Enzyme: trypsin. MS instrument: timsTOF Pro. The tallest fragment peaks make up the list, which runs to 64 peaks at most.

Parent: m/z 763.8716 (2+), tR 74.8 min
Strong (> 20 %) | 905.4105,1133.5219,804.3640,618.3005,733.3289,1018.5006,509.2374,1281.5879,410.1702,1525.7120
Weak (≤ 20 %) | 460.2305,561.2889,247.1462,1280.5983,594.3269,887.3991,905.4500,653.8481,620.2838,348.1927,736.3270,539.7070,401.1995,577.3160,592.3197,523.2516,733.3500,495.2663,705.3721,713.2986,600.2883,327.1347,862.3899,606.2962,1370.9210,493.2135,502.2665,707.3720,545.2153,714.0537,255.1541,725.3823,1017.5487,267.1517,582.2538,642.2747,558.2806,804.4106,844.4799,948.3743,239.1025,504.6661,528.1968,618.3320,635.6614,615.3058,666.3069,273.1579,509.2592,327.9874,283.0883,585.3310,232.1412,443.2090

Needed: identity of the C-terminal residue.
R = arginine.

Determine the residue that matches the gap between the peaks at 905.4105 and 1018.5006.
The two peaks differ by 113.0901; this matches leucine or isoleucine (L/I), residue mass 113.0841.

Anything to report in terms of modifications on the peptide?
No.

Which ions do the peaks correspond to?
{"y2+": 232.1412, "y4+": 460.2305, "y5+": 561.2889, "y6+": 618.3005, "y7+": 733.3289, "y8+": 804.3640, "y9+": 905.4105, "y10+": 1018.5006, "y11+": 1133.5219, "y12+": 1280.5983, "b2+": 247.1462, "b4+": 509.2374, "y4-NH3+": 443.2090, "y6-H2O+": 600.2883, "y9-H2O+": 887.3991, "b6-H2O+": 705.3721, "int DITA": 401.1995, "int FFD": 410.1702, "int FFDI": 523.2516}

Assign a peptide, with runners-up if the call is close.
VFFDITADGTPMGR
Estimated confidence: confident
Not ruled out: none

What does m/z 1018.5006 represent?
The signal at m/z 1018.5006 is annotated y10+: the last 10 residues (ITADGTPMGR), charge 1+.

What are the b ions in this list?
b2 and b4.

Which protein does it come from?
Peptidyl-prolyl cis-trans isomerase (ppiaa, A0A8C9X190, Sander lucioperca), residues 6 to 19.